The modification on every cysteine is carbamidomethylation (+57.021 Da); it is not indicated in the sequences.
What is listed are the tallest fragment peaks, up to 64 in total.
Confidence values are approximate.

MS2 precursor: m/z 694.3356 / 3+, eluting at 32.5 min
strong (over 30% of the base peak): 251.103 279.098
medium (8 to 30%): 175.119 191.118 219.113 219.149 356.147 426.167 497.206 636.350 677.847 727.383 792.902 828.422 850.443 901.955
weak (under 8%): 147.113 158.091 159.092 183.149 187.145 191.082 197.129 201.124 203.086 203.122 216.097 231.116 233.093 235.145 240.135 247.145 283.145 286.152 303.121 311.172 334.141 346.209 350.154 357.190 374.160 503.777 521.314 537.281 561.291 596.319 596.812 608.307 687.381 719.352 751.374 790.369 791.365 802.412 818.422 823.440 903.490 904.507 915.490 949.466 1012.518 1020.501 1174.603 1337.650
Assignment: DYFAMVYANRVDVYAQR
ID confidence: 0.99
Competing matches: n/a
Mods: none | Molecular formula: C94H137N25O27S | Mass error: +0.6 ppm | Intensity explained: 69% | Backbone bonds with an ion: 12 of 16 | Residues whose order the peaks leave open: D1-Y2, A8-N9, Y14-Q16
Peak identities:
- 175.119: y1
- 537.281: y4
- 636.350: y5
- 751.374: y6
- 850.443: y7
- 503.777: y8 2+
- 596.319: y10 2+
- 677.847: y11 2+
- 727.383: y12 2+
- 792.902: y13 2+
- 828.422: y14 2+
- 901.955: y15 2+
- 279.098: b2
- 426.167: b3
- 497.206: b4
- 158.091: y1-NH3
- 286.152: y2-NH3
- 357.190: y3-NH3
- 1174.603: y10-NH3
- 1337.650: y11-NH3
- 251.103: a2
- 191.118: int(FA-CO)
- 203.086: int(AM)
- 203.122: int(MV-CO)
- 219.113: int(FA)
- 231.116: int(MV)
- 350.154: int(FAM)

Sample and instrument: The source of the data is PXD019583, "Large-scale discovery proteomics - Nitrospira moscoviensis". The sample was prepared from Nitrospira moscoviensis. Experimental condition: strain: M-1; genome: NZ_CP011801.1; material: cells; medium: NOB mineral salts medium with nitrite; setting: membrane bioreactor, steady state; extract: membrane protein fraction (DDM solubilised). Protease used: trypsin. Mass spectrometer used: Q Exactive.